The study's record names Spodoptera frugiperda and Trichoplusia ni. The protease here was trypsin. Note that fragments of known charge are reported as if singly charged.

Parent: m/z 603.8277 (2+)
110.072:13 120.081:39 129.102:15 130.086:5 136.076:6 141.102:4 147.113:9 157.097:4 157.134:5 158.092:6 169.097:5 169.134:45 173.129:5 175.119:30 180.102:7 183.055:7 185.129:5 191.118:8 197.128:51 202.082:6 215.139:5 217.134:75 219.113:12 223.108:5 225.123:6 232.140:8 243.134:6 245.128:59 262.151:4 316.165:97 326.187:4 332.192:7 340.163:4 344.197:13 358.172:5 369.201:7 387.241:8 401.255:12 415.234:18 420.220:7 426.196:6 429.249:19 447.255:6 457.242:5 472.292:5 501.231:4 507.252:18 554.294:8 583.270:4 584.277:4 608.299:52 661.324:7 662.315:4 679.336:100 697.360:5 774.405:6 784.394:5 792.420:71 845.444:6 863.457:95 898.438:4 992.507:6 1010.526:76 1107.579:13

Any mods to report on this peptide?
No, none to report.

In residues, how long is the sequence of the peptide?
The peptide has 12 residues.

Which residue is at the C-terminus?
The residue is arginine (R).

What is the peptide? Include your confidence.
* VPFALATSSSAR, 99%

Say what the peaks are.
F immonium	120.081
internal AL-CO	157.134
y1-NH3	158.092
a2	169.134
y1	175.119
internal AL	185.129
internal FA-CO	191.118
b2	197.128
internal PF-CO	217.134
internal FA	219.113
internal PF	245.128
y3-NH3	316.165
b3-H2O	326.187
b3	344.197
a4	387.241
b4	415.234
y4	420.220
internal PFAL	429.249
y5	507.252
y11++	554.294
y6	608.299
y7-H2O	661.324
y7-NH3	662.315
y7	679.336
y8-H2O	774.405
y8	792.420
y9-H2O	845.444
y9	863.457
y10-H2O	992.507
y10	1010.526
y11	1107.579

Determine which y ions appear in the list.
y1, y4, y5, y6, y7, y8, y9, y10 and y11.

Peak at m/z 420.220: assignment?
The peak at m/z 420.220 belongs to y4, i.e. the last 4 residues (SSAR), charge 1+.